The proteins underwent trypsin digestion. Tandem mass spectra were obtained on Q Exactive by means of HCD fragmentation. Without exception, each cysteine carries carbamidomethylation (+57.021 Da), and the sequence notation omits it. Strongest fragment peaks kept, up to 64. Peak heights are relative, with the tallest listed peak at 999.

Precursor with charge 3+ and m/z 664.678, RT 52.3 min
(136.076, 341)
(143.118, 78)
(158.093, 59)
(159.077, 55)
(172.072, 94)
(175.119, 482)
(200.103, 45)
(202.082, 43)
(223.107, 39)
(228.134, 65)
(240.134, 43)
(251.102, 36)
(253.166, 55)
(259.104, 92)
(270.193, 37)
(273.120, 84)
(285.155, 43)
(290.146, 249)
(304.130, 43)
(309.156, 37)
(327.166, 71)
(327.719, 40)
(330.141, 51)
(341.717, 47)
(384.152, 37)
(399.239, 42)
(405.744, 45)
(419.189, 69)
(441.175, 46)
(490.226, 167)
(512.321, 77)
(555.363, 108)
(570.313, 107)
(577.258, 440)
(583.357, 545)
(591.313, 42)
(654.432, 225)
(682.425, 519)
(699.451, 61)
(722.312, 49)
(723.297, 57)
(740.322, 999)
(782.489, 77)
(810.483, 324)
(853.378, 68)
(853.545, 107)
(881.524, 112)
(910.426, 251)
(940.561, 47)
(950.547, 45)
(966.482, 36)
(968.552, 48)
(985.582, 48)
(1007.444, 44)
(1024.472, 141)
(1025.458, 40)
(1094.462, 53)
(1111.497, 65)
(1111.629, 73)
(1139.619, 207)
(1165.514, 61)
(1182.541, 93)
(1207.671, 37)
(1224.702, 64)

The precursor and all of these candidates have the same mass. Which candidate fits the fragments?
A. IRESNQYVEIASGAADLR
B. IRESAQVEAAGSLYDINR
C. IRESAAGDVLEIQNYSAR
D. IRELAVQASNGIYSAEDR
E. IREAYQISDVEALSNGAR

IRELAVQASNGIYSAEDR, listed as D. Ion matches (b and y): 3 for A, 3 for B, 3 for C, 22 for D and 3 for E.

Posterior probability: 0.99
Fragment annotation: 136.076 imm Y, 158.093 y1-NH3, 159.077 internal-AS, 172.072 internal-NG, 175.119 y1, 200.103 internal-QA, 202.082 internal-SN, 223.107 internal-YS-CO, 228.134 internal-VQ, 251.102 internal-YS, 253.166 b2-NH3, 259.104 internal-SNG, 270.193 b2, 273.120 y2-NH3, 285.155 internal-NGI, 290.146 y2, 330.141 internal-ASNG, 341.717 b6++, 399.239 b3, 405.744 b7++, 419.189 y3, 490.226 y4, 512.321 b4, 555.363 a5, 570.313 b11++, 577.258 y5, 583.357 b5, 654.432 a6, 682.425 b6, 722.312 y6-H2O, 723.297 y6-NH3, 740.322 y6, 782.489 a7, 810.483 b7, 881.524 b8, 910.426 y8, 940.561 a9, 950.547 b9-H2O, 968.552 b9, 1007.444 y9-NH3, 1024.472 y9, 1111.497 y10, 1111.629 a11, 1139.619 b11, 1165.514 y11-NH3, 1182.541 y11